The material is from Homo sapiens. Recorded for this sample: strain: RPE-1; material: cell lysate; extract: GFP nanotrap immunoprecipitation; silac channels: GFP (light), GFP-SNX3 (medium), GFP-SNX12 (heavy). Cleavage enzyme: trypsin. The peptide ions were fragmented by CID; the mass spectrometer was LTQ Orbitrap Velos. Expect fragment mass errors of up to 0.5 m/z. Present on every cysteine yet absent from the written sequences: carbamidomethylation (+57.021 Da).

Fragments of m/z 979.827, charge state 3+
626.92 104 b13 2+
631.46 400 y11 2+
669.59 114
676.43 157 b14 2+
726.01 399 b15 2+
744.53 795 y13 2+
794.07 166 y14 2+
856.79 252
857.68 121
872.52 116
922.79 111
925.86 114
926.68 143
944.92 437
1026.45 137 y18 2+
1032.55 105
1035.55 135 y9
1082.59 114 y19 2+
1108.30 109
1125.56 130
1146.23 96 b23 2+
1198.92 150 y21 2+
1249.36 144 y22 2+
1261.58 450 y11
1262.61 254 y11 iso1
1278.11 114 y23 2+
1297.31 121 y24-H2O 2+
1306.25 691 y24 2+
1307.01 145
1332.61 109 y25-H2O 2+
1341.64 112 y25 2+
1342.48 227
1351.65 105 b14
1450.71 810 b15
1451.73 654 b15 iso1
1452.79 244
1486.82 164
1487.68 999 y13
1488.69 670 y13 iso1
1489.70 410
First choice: AALAGGTTMIIDHVVPEPESSLTEAYEK[+8.0142]
Match confidence: very likely
Could also be: none
Modifications: a heavy SILAC label on K28
Molecular formula: C122[13C]6H205N29[15N]2O45S
Theoretical neutral mass: 2936.4569 Da
Explained intensity: 73%
Backbone bonds with an ion: 13 of 27
Protein: Dihydropyrimidinase-related protein 3 (DPYSL3, Q14195)
Protein positions: 95-122
Taxon: Homo sapiens
Neutral mass: 2936.459 Da